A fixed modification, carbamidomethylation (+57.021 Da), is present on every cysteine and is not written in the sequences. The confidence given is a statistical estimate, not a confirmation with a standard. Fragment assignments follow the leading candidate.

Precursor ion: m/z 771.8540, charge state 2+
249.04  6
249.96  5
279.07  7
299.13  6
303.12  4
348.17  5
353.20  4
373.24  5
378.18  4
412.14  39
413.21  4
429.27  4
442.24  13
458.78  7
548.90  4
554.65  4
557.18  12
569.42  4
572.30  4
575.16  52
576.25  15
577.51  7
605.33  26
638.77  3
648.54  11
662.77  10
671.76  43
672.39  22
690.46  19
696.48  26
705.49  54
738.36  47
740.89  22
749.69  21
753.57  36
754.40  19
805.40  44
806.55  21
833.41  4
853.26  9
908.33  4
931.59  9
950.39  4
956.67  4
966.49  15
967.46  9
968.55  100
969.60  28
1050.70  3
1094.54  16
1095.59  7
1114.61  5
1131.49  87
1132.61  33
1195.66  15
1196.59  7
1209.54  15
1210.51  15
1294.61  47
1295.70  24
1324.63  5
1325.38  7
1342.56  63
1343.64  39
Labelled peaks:
y2	249.04
b3	348.17
y3	412.14
y3 13C	413.21
y4-H2O	557.18
y4	575.16
y4 13C	576.25
b5	577.51
y10-H2O++	662.77
y10++	671.76
b6-H2O	672.39
b6	690.46
b11++	705.49
y5	738.36
b7	805.40
b7 13C	806.55
y6	853.26
b8-H2O	950.39
y7	966.49
y7 13C	967.46
b8	968.55
b8 13C	969.60
y8	1094.54
y8 13C	1095.59
b9-NH3	1114.61
b9	1131.49
b9 13C	1132.61
y9	1195.66
y9 13C	1196.59
b10	1294.61
b10 13C	1295.70
y10-H2O	1324.63
y10	1342.56
y10 13C	1343.64
Call: TVFTKLDYYYDD
Estimated probability: 99%
Modifications: none
Formula: C73H99N13O24
Monoisotopic mass: 1541.6926 Da
Precursor mass error: +0.6 ppm
Bond coverage: 10 of 11
Protein match: Torsin-1A (TOR1A, O14656)
Protein positions: 321-332
Taxon: Homo sapiens
Precursor neutral mass: 1541.693 Da
Residues the ladder does not order: T1-V2

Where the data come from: The sample originates from Homo sapiens. Sample details: strain: MCF-7; material: cells; extract: immunoprecipitate, in-gel trypsin digest. Protease: trypsin. Fragment tolerance: 0.5 m/z.